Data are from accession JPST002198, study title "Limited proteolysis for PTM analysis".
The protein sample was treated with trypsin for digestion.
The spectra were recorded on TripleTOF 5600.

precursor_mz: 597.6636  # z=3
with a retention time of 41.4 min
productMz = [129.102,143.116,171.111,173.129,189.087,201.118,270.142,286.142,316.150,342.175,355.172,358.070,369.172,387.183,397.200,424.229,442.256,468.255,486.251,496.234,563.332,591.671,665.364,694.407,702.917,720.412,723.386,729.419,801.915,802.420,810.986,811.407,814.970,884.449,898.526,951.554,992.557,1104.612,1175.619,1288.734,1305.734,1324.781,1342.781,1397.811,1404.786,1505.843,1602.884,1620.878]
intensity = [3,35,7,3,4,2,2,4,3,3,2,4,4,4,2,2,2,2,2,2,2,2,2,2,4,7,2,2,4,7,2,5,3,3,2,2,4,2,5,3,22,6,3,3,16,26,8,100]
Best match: GIDTVLAELRARGEKY - 90%
PTMs: none
Precursor error: +0.2 ppm
Bond coverage: 7 of 15
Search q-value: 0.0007
Source protein: Large ribosomal subunit protein bL28 (rpmB, P0A7M4)
Species: Escherichia coli
Order taken from the database: G1-I2, L6-E8, L9-R10, A11-R12, G13-Y16
Peak labels:
* 143.116 = a2
* 171.111 = b2
* 286.142 = b3
* 316.150 = int. DTV
* 369.172 = b4-H2O
* 387.183 = b4
* 486.251 = b5
* 496.234 = y4
* 591.671 = prec-H2O(3+)
* 723.386 = y6
* 801.915 = y14-H2O(2+)
* 802.420 = y14-NH3(2+)
* 992.557 = y8
* 1175.619 = y10-NH3
* 1305.734 = y11
* 1404.786 = y12
* 1505.843 = y13
* 1602.884 = y14-H2O
* 1620.878 = y14